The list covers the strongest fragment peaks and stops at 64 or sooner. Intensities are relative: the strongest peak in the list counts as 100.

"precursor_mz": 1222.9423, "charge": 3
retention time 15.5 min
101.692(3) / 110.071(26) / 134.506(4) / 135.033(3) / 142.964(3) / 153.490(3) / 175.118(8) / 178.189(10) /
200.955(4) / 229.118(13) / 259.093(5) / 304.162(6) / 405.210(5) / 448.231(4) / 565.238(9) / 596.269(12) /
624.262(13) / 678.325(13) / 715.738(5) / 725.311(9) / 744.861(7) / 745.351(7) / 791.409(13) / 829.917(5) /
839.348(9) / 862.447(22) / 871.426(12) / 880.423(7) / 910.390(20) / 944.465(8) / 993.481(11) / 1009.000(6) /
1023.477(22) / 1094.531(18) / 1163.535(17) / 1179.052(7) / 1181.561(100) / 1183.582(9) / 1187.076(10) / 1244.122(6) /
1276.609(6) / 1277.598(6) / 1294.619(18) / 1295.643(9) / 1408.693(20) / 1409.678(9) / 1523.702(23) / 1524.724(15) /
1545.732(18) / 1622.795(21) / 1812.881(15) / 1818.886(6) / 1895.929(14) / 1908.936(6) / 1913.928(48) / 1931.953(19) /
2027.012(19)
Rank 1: VEEEHTNAIGTLHGGLTATLVDNISTMALLC[+57.0215]TER [0.99]
Modifications: carbamidomethylation on C31 | Calculated monoisotopic mass: 3665.8029 Da | Explained intensity: 82% | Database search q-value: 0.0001
Annotation:
- 110.071: immonium H
- 175.118: y1+
- 229.118: b2+
- 259.093: int(EE)
- 304.162: y2+
- 405.210: y3+
- 565.238: y4+
- 596.269: a5+
- 624.262: b5+
- 678.325: y5+
- 725.311: b6+
- 744.861: b14++
- 791.409: y6+
- 829.917: b16++
- 839.348: b7+
- 862.447: y7+
- 871.426: b17-H2O++
- 880.423: b17++
- 910.390: b8+
- 993.481: y8+
- 1023.477: b9+
- 1094.531: y9+
- 1163.535: b11-H2O+
- 1181.561: b11+
- 1187.076: b23++
- 1276.609: b12-H2O+
- 1277.598: b12-NH3+
- 1294.619: b12+
- 1408.693: y12+
- 1523.702: y13+
- 1545.732: b15+
- 1622.795: y14+
- 1812.881: b18-H2O+
- 1818.886: y16-H2O+
- 1913.928: b19-H2O+
- 1931.953: b19+
- 2027.012: b20-H2O+

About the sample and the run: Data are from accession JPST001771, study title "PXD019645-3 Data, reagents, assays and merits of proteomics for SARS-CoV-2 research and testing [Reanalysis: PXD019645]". Conditions of this sample: material: cells. enzyme=trypsin. The measurements were made on Orbitrap Fusion Lumos.